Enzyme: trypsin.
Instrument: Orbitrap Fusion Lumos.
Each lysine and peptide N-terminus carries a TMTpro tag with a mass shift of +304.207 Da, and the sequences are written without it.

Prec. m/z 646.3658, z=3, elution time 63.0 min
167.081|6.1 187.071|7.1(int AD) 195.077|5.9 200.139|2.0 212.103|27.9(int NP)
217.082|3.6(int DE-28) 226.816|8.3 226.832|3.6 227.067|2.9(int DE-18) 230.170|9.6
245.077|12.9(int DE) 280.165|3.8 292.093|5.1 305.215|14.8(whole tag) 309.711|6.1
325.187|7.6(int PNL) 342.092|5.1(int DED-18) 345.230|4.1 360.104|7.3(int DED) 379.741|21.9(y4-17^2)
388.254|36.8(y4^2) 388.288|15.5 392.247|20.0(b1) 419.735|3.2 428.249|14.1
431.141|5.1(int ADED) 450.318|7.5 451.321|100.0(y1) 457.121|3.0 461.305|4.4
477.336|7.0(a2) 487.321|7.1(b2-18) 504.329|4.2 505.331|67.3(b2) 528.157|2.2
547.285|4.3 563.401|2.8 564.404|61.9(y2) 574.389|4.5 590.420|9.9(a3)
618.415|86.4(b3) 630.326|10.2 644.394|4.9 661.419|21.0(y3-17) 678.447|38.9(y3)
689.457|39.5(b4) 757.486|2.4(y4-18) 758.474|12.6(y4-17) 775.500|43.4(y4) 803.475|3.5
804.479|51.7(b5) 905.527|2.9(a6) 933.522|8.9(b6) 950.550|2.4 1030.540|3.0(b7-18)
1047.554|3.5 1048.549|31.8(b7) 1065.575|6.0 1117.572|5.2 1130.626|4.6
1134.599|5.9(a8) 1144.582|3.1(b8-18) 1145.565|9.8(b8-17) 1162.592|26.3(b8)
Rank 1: SLIADEDNPNLK (99%)
Modified residues: only the fixed ones | Theoretical neutral mass: 1936.0763 Da | Share of listed intensity explained: 84% | Neutral mass: 1936.076 Da